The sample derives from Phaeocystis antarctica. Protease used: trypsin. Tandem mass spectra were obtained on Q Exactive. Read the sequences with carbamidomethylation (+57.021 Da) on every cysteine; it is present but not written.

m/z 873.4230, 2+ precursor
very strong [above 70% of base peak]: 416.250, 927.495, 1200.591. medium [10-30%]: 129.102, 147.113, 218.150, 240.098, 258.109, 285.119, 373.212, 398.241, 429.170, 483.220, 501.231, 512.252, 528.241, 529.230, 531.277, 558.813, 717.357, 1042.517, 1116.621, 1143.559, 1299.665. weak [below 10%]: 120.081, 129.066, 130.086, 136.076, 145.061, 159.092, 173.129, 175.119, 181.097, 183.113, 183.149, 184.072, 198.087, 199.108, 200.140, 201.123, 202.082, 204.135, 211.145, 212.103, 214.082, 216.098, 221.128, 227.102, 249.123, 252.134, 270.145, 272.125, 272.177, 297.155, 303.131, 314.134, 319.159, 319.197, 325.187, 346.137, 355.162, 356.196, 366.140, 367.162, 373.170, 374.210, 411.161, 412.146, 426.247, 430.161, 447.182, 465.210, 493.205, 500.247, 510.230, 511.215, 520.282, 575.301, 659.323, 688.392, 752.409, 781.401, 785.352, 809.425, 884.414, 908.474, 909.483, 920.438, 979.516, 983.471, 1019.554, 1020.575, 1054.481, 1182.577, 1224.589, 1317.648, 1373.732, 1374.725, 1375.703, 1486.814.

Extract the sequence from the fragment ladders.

The precursor at m/z 873.4230 with charge 2+ has a neutral mass of 1744.831 Da.

Stepping through the y ions from the C-terminus, beginning from water plus a proton (19.018):
y1 147.113: +128.095 = K
y2 218.150: +71.037 = A
y3 319.197: +101.047 = T
y4 416.250: +97.053 = P
y5 531.277: +115.027 = D
y6 717.357: +186.080 = W
y8 927.495: +210.138 = a gap that may be L/I + P (this step gives no order)
y9 1042.517: +115.022 = D
y10 1143.559: +101.042 = T
y11 1200.591: +57.032 = G
y12 1299.665: +99.074 = V
The gap from the last y ion to the whole peptide (MH+) is 446.17, which corresponds to a gap, not read here

b ladder, starting at 1.007 for a proton, read from the N-terminus:
b2 145.061: +144.054 = a gap that may be G + S (this step gives no order)
b4 346.137: +201.076 = a gap that may be N + S (this step gives no order)
b5 447.182: +101.045 = T

The steps fix <gap 144.054><gap 201.076>TVGTD<gap 210.138>WDPTAK, where a mass stands for residues that they leave open.

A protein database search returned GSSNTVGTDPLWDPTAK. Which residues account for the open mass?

GS accounts for the 144.054 gap (calc. 144.053).
SN accounts for the 201.076 gap (calc. 201.075).
PL accounts for the 210.138 gap (calc. 210.137).
The peptide's calculated mass is 1744.827 Da.

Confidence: 99%
Fragment assignments:
147.11  y_1
218.15  y_2
319.20  y_3
416.25  y_4
531.28  y_5
717.36  y_6
927.50  y_8
1042.52  y_9
1143.56  y_10
1200.59  y_11
1299.67  y_12
145.06  b_2
346.14  b_4
447.18  b_5
129.10  y_1-H2O
130.09  y_1-NH3
200.14  y_2-H2O
201.12  y_2-NH3
398.24  y_4-H2O
909.48  y_8-H2O
1182.58  y_11-H2O
214.08  b_3-H2O
429.17  b_5-H2O
430.16  b_5-NH3
528.24  b_6-H2O
529.23  b_6-NH3
181.10  int(PT-H2O)
183.15  int(PL-CO)
184.07  int(SN-H2O)
198.09  int(NT-H2O)
199.11  int(PT)
202.08  int(SN)
211.15  int(PL)
216.10  int(NT)
252.13  int(PTA-H2O)
270.15  int(PTA)
285.12  int(SNT-H2O)
303.13  int(SNT)
314.13  int(TDP)
373.17  int(VGTD)
512.25  int(DPLW)
159.09  imm(W)